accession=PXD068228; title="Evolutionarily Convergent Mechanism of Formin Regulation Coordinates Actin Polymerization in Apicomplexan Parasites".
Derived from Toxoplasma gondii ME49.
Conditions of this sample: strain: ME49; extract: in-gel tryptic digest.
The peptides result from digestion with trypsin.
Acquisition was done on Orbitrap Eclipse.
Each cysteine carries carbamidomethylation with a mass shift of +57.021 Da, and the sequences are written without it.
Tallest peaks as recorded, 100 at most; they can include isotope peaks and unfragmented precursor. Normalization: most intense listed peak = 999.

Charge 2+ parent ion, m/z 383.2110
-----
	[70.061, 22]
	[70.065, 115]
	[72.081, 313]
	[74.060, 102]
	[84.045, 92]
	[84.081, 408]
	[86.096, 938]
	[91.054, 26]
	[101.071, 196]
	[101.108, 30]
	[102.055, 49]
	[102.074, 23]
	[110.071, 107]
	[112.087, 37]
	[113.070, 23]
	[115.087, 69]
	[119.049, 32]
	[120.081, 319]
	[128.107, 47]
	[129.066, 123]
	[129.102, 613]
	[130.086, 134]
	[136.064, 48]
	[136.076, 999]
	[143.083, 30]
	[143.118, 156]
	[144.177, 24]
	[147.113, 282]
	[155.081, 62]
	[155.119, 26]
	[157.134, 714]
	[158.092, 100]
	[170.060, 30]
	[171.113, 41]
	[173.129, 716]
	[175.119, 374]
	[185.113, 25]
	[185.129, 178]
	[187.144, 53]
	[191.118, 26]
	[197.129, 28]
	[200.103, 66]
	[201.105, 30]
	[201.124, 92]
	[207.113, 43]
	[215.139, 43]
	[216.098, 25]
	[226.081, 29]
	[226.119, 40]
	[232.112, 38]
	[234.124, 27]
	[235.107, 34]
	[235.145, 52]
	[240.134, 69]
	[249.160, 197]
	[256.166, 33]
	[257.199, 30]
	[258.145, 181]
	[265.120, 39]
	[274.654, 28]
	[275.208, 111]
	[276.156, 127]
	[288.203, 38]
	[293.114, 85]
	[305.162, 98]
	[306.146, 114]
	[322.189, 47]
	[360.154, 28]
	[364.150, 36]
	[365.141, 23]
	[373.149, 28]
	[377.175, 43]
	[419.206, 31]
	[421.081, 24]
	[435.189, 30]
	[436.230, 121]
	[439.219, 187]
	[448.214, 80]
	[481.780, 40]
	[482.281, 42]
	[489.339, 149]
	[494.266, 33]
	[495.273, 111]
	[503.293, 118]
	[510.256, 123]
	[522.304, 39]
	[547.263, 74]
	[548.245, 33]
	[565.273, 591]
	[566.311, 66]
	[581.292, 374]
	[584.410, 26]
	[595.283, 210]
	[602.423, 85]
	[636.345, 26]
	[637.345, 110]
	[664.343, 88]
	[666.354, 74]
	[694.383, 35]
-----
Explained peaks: 147.113 = y1 +K, 276.156 = y2 +E, 439.219 = y3 +Y, 510.256 = y4 +A, 581.292 = y5 +A, 694.383 = y6 +L, 185.129 = b2 +AL, 256.166 = b3 +A, 129.102 = y1-H2O, 130.086 = y1-NH3, 258.145 = y2-H2O, 157.134 = a2, 306.146 = internal AAY, 364.150 = internal AYE, 435.189 = internal AAYE, 84.045 = imm E-H2O, 84.081 = imm K-NH3, 86.096 = imm L/I, 101.108 = imm K, 102.055 = imm E, 136.076 = imm Y
Peptide: ALAAYEK
Certainty: near certain
Not ruled out: none in contention
Molecular formula: C35H56N8O11
Calculated monoisotopic mass: 764.4069 Da
Intensity explained: 45%
Bond coverage: 6 of 6
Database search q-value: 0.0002
Protein match: V-type proton ATPase subunit a (TGME49_232830, A0A125YQ93)
Protein positions: 317-323
Measured neutral mass: 764.407 Da